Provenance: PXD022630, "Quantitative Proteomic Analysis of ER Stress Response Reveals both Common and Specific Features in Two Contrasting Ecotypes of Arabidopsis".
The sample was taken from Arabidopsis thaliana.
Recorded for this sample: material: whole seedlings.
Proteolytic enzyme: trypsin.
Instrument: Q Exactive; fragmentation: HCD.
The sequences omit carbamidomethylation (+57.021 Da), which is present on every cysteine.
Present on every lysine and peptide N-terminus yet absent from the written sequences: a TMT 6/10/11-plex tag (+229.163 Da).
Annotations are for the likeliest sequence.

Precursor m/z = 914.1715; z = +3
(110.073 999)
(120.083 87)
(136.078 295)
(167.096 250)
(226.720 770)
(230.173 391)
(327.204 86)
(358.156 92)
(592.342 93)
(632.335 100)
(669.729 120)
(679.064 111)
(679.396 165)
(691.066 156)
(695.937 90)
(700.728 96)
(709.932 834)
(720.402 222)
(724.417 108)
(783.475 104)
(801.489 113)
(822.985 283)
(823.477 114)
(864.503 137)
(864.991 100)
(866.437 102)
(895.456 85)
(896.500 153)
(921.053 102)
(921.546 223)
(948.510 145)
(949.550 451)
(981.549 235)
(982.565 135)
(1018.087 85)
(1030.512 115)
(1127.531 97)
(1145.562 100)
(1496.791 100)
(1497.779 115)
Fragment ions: immonium H 110.073 | b8²⁺ 709.932 | cleaved tag 230.173 | immonium Y 136.078 | b10²⁺ 822.985 | b13²⁺ 981.549 | b4 720.402 | b11²⁺ 896.500 | b6 948.510 | b10²⁺ isotope 823.477 | b3 592.342 | int GHY 358.156 | immonium F 120.083
Candidate sequences:
#1 TFNQVEIKPEM(ox)IGHYLAEF | likely, 80%
#2 anything else | long shot, 20%
Measured neutral mass: 2739.493 Da